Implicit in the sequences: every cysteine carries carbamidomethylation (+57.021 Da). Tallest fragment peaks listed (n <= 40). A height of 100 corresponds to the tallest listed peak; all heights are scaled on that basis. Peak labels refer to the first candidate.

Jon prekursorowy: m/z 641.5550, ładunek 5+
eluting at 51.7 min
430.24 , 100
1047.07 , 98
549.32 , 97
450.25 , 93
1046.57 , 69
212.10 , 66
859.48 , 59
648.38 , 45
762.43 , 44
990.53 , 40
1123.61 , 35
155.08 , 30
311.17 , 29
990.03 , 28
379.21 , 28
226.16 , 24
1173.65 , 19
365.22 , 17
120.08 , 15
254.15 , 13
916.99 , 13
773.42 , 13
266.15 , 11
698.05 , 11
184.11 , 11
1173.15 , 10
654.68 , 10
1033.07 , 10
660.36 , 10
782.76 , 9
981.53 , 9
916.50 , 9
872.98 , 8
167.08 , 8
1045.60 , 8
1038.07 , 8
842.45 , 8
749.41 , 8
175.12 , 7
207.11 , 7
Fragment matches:
y1	175.12
y3	379.21
y4	450.25
y5	549.32
y6	648.38
y7	762.43
y8	859.48
y8(2+)	430.24
b8	1045.60
b11(2+)	773.42
b13(2+)	872.98
b14(2+)	916.50
b15(2+)	990.03
b15(3+)	660.36
b16(2+)	1046.57
b16(3+)	698.05
b18(2+)	1123.61
b18(3+)	749.41
b19(2+)	1173.15
y8-NH3	842.45
a2	207.11
internal-PG	155.08
internal-PN-CO	184.11
internal-PN	212.10
internal-PGV	254.15
internal-VPN	311.17
imm(F)	120.08
b14(2+) isotope	916.99
b15(2+) isotope	990.53
b16(2+) isotope	1047.07
b19(2+) isotope	1173.65
Interpretation: SFYRHKLLKWWAQSFLPGVPNVVAGFR
Confidence: confident, 99%
Alternative assignments: none found
Modified residues: none
Chemical formula: C156H227N41O33
Calculated monoisotopic mass: 3202.7345 Da
Bond coverage: 14 of 26
Residues whose order the peaks leave open: S1-L8, K9-W11, A12-Q13, P17-G18, G25-F26

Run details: Organism(s): Homo sapiens. Protein cleavage by trypsin. Peptide fragmentation: HCD.